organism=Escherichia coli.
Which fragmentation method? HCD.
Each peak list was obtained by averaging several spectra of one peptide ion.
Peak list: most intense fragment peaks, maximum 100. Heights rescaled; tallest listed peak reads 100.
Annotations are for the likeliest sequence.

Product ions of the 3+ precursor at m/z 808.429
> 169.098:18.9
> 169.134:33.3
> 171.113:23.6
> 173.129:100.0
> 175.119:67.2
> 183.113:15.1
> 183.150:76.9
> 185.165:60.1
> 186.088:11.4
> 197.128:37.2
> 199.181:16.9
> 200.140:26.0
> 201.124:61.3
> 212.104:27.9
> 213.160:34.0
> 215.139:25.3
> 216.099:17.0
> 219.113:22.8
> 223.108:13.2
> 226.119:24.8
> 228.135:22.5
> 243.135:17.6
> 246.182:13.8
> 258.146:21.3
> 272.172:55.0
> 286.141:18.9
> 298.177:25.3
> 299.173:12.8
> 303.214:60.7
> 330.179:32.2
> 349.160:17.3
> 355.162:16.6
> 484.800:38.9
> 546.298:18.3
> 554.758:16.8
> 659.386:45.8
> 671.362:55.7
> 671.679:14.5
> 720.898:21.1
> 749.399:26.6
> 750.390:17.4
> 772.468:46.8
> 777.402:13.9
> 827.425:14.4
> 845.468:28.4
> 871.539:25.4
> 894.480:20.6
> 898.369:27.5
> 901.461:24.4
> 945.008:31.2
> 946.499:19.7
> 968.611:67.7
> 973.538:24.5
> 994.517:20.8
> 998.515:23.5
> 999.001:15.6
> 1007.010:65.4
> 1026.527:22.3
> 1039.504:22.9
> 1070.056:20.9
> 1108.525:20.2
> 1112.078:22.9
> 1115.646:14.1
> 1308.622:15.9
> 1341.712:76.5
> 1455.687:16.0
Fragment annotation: 175.119: y1, 303.214: y2, 546.298: y4, 659.386: y5, 772.468: y6, 871.539: y7, 484.800: y8++, 1115.646: y9, 901.461: y15++, 1007.010: y17++, 1112.078: y19++, 201.124: b2, 298.177: b3, 1308.622: b12, 1455.687: b13, 998.515: y17-NH3++, 183.113: b2-H2O, 994.517: b18-H2O++, 173.129: a2, 349.160: PNH internal, 999.001: y17-NH3++ iso1
Candidates, best first:
* SLPIPNHYGVDDFPVIIQDKR 99%
Modified residues: none
Chemical formula: C111H171N29O32
Theoretical neutral mass: 2422.2645 Da
Intensity explained: 37%
Cleavages seen: 12 of 20
From protein: Cell division protein FtsP (ftsP, P26648)
Location: 170-190